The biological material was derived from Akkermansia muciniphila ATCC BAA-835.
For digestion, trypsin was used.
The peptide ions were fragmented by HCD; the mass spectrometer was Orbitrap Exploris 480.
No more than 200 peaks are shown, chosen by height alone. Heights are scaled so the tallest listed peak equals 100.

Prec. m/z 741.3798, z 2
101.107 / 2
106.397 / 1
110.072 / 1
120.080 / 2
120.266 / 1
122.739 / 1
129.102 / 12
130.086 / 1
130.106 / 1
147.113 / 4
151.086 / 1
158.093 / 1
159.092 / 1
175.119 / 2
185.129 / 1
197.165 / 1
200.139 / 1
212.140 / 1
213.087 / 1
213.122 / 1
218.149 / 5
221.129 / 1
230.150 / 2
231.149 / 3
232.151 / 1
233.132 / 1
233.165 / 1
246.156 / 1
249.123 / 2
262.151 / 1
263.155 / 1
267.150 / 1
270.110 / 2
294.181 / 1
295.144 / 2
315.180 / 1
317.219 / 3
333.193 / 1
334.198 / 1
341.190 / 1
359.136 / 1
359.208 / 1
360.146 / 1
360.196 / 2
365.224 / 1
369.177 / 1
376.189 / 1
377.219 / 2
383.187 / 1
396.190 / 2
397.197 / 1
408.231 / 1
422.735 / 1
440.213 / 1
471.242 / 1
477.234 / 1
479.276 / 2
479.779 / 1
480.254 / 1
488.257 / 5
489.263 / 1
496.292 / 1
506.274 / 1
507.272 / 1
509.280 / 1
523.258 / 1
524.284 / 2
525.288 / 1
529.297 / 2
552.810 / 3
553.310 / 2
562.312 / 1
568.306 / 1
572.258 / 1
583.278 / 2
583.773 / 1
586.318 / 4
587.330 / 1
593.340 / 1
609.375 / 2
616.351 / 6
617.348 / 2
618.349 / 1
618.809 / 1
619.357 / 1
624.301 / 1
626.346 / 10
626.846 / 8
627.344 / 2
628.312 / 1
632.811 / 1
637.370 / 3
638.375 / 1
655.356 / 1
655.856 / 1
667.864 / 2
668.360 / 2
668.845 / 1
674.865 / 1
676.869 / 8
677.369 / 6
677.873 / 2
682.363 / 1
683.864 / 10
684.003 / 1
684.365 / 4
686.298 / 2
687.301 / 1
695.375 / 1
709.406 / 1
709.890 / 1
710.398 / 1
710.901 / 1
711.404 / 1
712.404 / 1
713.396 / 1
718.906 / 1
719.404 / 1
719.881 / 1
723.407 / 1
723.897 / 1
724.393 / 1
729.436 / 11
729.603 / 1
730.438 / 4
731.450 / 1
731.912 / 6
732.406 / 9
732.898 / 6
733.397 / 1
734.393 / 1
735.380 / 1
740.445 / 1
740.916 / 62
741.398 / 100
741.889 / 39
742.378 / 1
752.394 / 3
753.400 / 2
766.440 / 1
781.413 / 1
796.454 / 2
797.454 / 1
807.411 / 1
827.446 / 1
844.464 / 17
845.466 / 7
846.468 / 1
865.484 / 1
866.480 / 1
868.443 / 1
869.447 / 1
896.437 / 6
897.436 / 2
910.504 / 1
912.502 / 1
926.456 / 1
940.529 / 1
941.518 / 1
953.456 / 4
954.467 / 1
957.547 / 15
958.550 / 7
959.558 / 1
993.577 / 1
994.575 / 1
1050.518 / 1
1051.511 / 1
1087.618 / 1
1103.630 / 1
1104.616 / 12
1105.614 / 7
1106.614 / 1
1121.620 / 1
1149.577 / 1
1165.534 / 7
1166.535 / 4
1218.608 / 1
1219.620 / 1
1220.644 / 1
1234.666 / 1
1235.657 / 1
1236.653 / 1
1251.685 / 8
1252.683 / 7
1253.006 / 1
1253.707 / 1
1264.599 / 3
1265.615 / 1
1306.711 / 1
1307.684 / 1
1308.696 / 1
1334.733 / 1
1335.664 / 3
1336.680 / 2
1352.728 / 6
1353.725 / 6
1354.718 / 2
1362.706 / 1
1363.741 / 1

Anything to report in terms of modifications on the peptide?
No.

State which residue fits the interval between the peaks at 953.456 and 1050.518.
A residue mass of 97.053, that of proline (P), matches the observed gap of 97.062.

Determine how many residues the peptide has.
14 residues in total.

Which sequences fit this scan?
  DGWGRNPLGPDVAK (99%)

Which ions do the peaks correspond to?
imm(K) (101.107) | y1-H2O (129.102) | y1-NH3 (130.086) | y1-H2O M+1 (130.106) | y1 (147.113) | imm(W) (159.092) | y2-H2O (200.139) | y2 (218.149) | int. GPD (270.110) | y3 (317.219) | b3 (359.136) | int. GPDV (369.177) | b8-NH3++ (440.213) | b9++ (477.234) | y5 (529.297) | y11++ (562.312) | y6-H2O (568.306) | b5 (572.258) | b11++ (583.278) | y6 (586.318) | b12-NH3++ (624.301) | b12++ (632.811) | y12++ (655.356) | y12++ M+1 (655.856) | y13-H2O++ (674.865) | y13++ (683.864) | y13++ M+1 (684.365) | b6 (686.298) | b6 M+1 (687.301) | y8 (796.454) | y8 M+1 (797.454) | a8 (868.443) | a8 M+1 (869.447) | b8 (896.437) | b8 M+1 (897.436) | y9 (910.504) | b9 (953.456) | b9 M+1 (954.467) | b10 (1050.518) | b11 (1165.534) | b11 M+1 (1166.535) | b12 (1264.599) | b13 (1335.664)
Likely co-fragmented peptide: KTFFLDLKQNAR (2+, m/z 740.92): y1 (175.119) | b2 (230.150) | y2 (246.156) | y3 (360.196) | b3 (377.219) | y4 (488.257) | b4 (524.284) | y5 (616.351) | b5 (637.370) | y6 (729.436) | b6 (752.394) | y7 (844.464) | b7 (865.484) | y8 (957.547) | b8 (993.577) | y9 (1104.616) | y10 (1251.685) | b11 (1306.711) | y11 (1352.728)